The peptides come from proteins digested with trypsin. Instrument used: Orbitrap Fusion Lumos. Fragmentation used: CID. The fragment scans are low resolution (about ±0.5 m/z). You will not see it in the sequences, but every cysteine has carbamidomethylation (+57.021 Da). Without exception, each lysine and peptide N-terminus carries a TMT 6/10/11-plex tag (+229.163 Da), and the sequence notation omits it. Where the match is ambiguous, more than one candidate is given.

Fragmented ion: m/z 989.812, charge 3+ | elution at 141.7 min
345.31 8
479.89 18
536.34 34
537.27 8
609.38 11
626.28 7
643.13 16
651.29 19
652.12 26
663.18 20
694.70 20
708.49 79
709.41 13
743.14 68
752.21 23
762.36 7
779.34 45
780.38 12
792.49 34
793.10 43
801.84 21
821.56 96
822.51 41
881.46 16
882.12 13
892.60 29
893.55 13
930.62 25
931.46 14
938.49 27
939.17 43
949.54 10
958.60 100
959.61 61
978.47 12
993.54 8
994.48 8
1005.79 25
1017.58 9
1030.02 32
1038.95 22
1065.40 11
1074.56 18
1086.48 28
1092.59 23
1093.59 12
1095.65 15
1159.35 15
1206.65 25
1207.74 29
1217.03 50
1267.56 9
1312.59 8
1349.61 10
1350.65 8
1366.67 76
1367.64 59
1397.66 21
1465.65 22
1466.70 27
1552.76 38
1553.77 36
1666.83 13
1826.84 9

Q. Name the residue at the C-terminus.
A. Arginine (R).

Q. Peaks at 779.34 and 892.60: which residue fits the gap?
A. The two peaks differ by 113.26; this matches leucine or isoleucine (L/I), residue mass 113.08.

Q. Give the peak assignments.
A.
345.31	b1
479.89	b6++
536.34	y4
537.27	y4 iso1
609.38	b3
651.29	y5
652.12	b9++
708.49	b4
709.41	b4 iso1
743.14	b11-H2O++
752.21	b11++
762.36	y6-NH3
779.34	y6
780.38	y6 iso1
792.49	b12-H2O++
801.84	b12++
821.56	b5
822.51	b5 iso1
881.46	b13++
892.60	y7
893.55	y7 iso1
930.62	a6
938.49	b14++
958.60	b6
959.61	b6 iso1
993.54	y8
1005.79	y17++
1038.95	b16++
1092.59	y9
1093.59	y9 iso1
1159.35	b18++
1206.65	y10
1207.74	b19-H2O++
1217.03	b19++
1267.56	b20++
1312.59	y22++
1349.61	y11-NH3
1350.65	y11-NH3 iso1
1366.67	y11
1367.64	y11 iso1
1465.65	y12
1552.76	y13
1553.77	y13 iso1

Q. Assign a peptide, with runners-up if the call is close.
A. DYTVLHPSCLSVCNVTIQDTMER
Chance of being right: 99%
Close rivals: none